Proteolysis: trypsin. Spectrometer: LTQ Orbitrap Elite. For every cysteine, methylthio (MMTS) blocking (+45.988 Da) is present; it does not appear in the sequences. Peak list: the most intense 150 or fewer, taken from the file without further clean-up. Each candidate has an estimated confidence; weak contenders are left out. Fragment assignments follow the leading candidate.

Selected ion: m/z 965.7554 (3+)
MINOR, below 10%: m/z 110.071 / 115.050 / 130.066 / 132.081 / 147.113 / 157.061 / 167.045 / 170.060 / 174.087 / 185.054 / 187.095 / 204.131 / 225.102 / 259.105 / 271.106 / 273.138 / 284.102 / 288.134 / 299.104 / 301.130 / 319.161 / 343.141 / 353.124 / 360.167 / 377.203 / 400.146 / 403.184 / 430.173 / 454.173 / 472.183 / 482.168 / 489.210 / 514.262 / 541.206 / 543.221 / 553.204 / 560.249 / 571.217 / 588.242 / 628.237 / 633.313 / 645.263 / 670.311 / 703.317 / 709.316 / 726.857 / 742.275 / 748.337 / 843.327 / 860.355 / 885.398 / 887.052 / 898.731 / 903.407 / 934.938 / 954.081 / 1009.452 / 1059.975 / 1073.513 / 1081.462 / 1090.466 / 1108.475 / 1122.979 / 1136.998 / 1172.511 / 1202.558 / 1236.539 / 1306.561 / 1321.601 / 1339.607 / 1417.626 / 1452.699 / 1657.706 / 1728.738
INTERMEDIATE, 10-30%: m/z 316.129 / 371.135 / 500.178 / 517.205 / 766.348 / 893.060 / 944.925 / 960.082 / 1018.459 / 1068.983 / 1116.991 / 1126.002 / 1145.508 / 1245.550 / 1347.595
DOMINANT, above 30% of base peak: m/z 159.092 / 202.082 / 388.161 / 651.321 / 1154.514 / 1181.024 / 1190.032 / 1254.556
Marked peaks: 147.113 = y(1) +K, 377.203 = y(3) +TE, 514.262 = y(4) +H, 651.321 = y(5) +H, 766.348 = y(6) +N(deam), 903.407 = y(7) +H, 1073.513 = y(9) +GL, 1202.558 = y(10) +E, 1339.607 = y(11) +H, 670.311 = y(11)++, 1452.699 = y(12) +L, 726.857 = y(12)++, 944.925 = y(16)++, 1018.459 = y(17)++ +F, 1068.983 = y(18)++ +T, 1126.002 = y(19)++ +N, 1154.514 = y(20)++ +G, 1190.032 = y(21)++ +A, 1254.556 = y(22)++ +E, 1347.595 = y(23)++ +W, 898.731 = y(23)+++, 202.082 = b(2) +SN, 388.161 = b(3) +W, 517.205 = b(4) +E, 588.242 = b(5) +A, 645.263 = b(6) +G, 860.355 = b(8) +NT, 1108.475 = b(10) +FT, 1122.979 = b(20)++, 130.066 = y(2)-NH3++, 633.313 = y(5)-H2O, 748.337 = y(6)-H2O, 885.398 = y(7)-H2O, 1321.601 = y(11)-H2O, 1009.452 = y(17)-H2O++, 1059.975 = y(18)-H2O++, 1116.991 = y(19)-H2O++, 1145.508 = y(20)-H2O++, 1181.024 = y(21)-H2O++, 1245.550 = y(22)-H2O++, 185.054 = b(2)-NH3, 371.135 = b(3)-NH3, 500.178 = b(4)-NH3, 571.217 = b(5)-NH3, 628.237 = b(6)-NH3, 742.275 = b(7)-NH3, 843.327 = b(8)-NH3, 1090.466 = b(10)-H2O, 174.087 = a(2), 360.167 = a(3), 489.210 = a(4), 560.249 = a(5), 960.082 = parent-NH3+++, 288.134 = int. WE-CO, 301.130 = int. NW, 316.129 = int. WE, 430.173 = int. NWE, 110.071 = H immonium, 159.092 = W immonium
Putative peptide: SNWEAGNTFTCSVLHEGLHN(deam)HHTEK
Estimated confidence: 0.99
Modified residues: deamidation on N20
Molecular formula: C123H179N37O41S2
Calculated mass: 2894.2501 Da
Share of listed intensity explained: 86%
Cleavages seen: 19 of 24
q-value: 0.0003
Residues the ladder does not order: S1-N2, C11-V13, G17-L18, T23-E24